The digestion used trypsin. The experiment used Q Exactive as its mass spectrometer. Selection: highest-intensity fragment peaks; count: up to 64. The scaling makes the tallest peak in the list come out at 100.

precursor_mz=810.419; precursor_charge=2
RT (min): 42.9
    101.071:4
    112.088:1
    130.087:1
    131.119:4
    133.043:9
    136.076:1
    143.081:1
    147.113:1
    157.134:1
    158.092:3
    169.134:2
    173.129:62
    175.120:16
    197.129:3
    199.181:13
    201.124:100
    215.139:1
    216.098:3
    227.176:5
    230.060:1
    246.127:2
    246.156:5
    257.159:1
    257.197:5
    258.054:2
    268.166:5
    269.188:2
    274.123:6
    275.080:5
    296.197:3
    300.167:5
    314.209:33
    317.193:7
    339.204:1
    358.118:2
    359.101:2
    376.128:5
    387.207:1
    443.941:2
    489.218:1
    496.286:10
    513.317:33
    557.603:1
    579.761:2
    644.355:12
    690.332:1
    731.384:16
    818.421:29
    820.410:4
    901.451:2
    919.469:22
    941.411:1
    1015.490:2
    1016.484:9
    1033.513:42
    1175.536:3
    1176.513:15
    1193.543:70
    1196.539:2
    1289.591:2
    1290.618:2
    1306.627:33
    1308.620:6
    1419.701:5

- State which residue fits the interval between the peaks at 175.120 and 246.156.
  The two peaks differ by 71.036; this matches alanine (A), residue mass 71.037.

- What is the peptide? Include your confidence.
  TVIIC(cam)NTSSMPVAAR
Probability: 99%
Close rivals: none

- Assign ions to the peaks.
  - 175.120: y1
- 246.156: y2
- 317.193: y3
- 513.317: y5
- 644.355: y6
- 731.384: y7
- 818.421: y8
- 919.469: y9
- 1033.513: y10
- 1193.543: y11
- 1306.627: y12
- 1419.701: y13
- 201.124: b2
- 314.209: b3
- 158.092: y1-NH3
- 300.167: y3-NH3
- 496.286: y5-NH3
- 901.451: y9-H2O
- 1016.484: y10-NH3
- 1175.536: y11-H2O
- 1176.513: y11-NH3
- 1289.591: y12-NH3
- 296.197: b3-H2O
- 173.129: a2
- 143.081: int AA
- 169.134: int PV-CO
- 197.129: int PV
- 199.181: int II-CO
- 216.098: int NT
- 227.176: int II
- 246.127: int IC(cam)-CO
- 268.166: int PVA
- 274.123: int IC(cam)
- 275.080: int C(cam)N
- 339.204: int PVAA
- 358.118: int C(cam)NT-H2O
- 376.128: int C(cam)NT
- 387.207: int IIC(cam)
- 489.218: int IC(cam)NT
- 112.088: imm(R-NH3)
- 133.043: imm(C(cam))